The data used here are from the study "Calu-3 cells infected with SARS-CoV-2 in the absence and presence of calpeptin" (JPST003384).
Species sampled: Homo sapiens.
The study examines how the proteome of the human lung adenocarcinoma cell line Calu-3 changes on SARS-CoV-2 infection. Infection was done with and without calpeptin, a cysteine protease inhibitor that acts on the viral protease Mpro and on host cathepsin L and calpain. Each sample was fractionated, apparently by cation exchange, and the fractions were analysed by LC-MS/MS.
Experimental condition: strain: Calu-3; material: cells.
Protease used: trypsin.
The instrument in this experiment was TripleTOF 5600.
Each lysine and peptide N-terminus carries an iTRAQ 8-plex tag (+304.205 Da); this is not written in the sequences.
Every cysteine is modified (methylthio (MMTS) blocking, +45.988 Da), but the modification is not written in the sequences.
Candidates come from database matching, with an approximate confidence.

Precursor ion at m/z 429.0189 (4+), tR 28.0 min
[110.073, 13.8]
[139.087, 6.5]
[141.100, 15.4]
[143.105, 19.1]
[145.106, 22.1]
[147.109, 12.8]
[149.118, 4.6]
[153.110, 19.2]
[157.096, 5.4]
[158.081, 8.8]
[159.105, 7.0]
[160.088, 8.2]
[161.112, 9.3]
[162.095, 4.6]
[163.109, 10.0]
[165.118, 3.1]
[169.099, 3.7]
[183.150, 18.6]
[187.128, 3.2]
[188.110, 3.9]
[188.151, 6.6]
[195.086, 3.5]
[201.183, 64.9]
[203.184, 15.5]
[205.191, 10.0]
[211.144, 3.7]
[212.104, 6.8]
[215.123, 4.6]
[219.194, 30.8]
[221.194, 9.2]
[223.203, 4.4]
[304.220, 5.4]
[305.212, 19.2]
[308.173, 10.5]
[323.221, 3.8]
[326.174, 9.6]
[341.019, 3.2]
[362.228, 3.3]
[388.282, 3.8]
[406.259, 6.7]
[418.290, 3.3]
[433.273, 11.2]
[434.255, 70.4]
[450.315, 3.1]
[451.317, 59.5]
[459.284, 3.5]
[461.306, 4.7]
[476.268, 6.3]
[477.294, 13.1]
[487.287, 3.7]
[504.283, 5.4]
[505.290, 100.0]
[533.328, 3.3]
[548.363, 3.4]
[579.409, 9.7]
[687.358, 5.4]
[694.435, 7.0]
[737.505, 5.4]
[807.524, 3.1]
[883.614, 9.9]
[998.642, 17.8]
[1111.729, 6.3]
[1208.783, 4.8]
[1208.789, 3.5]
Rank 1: EAPIDKK
Reliability: 90%
Could also be: none
Modified residues: only the fixed ones
Calculated monoisotopic mass: 1712.0600 Da
Explained intensity: 39%
Bond coverage: 6 of 6
Observed mass: 1712.046 Da
Order taken from the database: none
Peak labels: whole tag = 305.212; a1+ = 406.259; b1+ = 434.255; y1+ = 451.317; a2+ = 477.294; b2-H2O+ = 487.287; b2+ = 505.290; y2+ = 883.614; y3+ = 998.642; y4+ = 1111.729; y5+ = 1208.783